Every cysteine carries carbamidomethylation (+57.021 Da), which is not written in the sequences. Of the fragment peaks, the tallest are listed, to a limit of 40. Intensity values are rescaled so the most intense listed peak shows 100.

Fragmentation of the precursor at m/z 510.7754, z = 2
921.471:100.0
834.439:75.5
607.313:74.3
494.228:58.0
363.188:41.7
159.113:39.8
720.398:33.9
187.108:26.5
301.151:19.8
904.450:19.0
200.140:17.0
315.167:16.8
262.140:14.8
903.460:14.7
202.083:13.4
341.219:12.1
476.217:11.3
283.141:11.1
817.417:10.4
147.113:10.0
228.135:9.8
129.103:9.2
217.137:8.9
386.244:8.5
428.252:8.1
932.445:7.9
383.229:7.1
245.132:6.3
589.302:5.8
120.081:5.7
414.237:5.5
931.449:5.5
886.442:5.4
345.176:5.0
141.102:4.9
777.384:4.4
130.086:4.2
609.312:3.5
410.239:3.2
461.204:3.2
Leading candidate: VSNLLMTDK (99%)
Modified residues: none
Cleavages seen: 8 of 8
Protein match: Cyclin-dependent kinase 10 (CDK10, Q15131)
Species: Homo sapiens
Neutral mass: 1019.536 Da
Fragment matches: y1 at 147.113, y2 at 262.140, y3 at 363.188, y4 at 494.228, y5 at 607.313, y6 at 720.398, y7 at 834.439, y8 at 921.471, b2 at 187.108, b3 at 301.151, b4 at 414.237, y1-H2O at 129.103, y1-NH3 at 130.086, y3-H2O at 345.176, y4-H2O at 476.217, y5-H2O at 589.302, y7-NH3 at 817.417, y8-H2O at 903.460, y8-NH3 at 904.450, b3-H2O at 283.141, a2 at 159.113, int(NL-CO) at 200.140, int(SN) at 202.083, int(LM-CO) at 217.137, int(NL) at 228.135, int(LM) at 245.132, int(SNL) at 315.167, int(NLL) at 341.219, int(SNLL) at 428.252, int(LMTD) at 461.204

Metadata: The biological source of the sample is Homo sapiens. enzyme=trypsin. The technique used to fragment the peptides was HCD.